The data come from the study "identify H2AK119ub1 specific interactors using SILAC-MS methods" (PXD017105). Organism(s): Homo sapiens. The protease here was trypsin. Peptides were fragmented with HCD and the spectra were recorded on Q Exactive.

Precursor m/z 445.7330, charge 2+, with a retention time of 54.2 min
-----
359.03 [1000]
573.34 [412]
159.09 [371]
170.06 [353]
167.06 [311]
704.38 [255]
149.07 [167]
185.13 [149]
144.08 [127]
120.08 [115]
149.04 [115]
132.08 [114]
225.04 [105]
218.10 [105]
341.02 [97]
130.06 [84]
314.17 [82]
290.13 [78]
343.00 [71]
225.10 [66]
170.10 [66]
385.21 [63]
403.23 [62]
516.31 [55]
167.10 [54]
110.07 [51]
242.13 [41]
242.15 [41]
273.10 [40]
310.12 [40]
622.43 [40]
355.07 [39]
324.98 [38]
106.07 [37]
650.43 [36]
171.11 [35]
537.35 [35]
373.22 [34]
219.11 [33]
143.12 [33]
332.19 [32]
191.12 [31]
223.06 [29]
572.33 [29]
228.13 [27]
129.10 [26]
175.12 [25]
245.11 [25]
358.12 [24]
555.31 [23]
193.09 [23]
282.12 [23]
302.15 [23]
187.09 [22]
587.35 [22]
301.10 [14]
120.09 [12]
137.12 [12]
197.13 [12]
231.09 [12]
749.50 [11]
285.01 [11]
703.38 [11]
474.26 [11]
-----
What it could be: {"WMGIAFR[Label:13C(6)15N(4)]": 0.99}
PTMs: a heavy SILAC label on R7; Chemical formula: C36[13C]6H61N7[15N]4O8S; Error: +0.7 ppm; Bonds covered: 6 of 6; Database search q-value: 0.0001; Source protein: Heterogeneous nuclear ribonucleoprotein U-like protein 1 (HNRNPUL1, Q9BUJ2); Organism: Homo sapiens; Residues the ladder does not order: none
Assignments:
-----
359.03 [1000] <?>
573.34 [412] <y5>
159.09 [371] <immonium W>
170.06 [353] <?>
167.06 [311] <?>
704.38 [255] <y6>
149.07 [167] <?>
185.13 [149] <y1>
144.08 [127] <?>
120.08 [115] <immonium F>
149.04 [115] <?>
132.08 [114] <?>
225.04 [105] <?>
218.10 [105] <?>
341.02 [97] <?>
130.06 [84] <?>
314.17 [82] <?>
290.13 [78] <a2>
343.00 [71] <?>
225.10 [66] <?>
170.10 [66] <?>
385.21 [63] <?>
403.23 [62] <y3>
516.31 [55] <y4>
167.10 [54] <?>
110.07 [51] <?>
242.13 [41] <?>
242.15 [41] <int. GIA>
273.10 [40] <?>
310.12 [40] <?>
622.43 [40] <?>
355.07 [39] <?>
324.98 [38] <?>
106.07 [37] <?>
650.43 [36] <?>
171.11 [35] <?>
537.35 [35] <?>
373.22 [34] <?>
219.11 [33] <?>
143.12 [33] <?>
332.19 [32] <y2>
191.12 [31] <?>
223.06 [29] <?>
572.33 [29] <?>
228.13 [27] <?>
129.10 [26] <?>
175.12 [25] <?>
245.11 [25] <?>
358.12 [24] <?>
555.31 [23] <?>
193.09 [23] <?>
282.12 [23] <?>
302.15 [23] <int. MGI>
187.09 [22] <?>
587.35 [22] <?>
301.10 [14] <?>
120.09 [12] <?>
137.12 [12] <?>
197.13 [12] <?>
231.09 [12] <?>
749.50 [11] <?>
285.01 [11] <?>
703.38 [11] <?>
474.26 [11] <?>
-----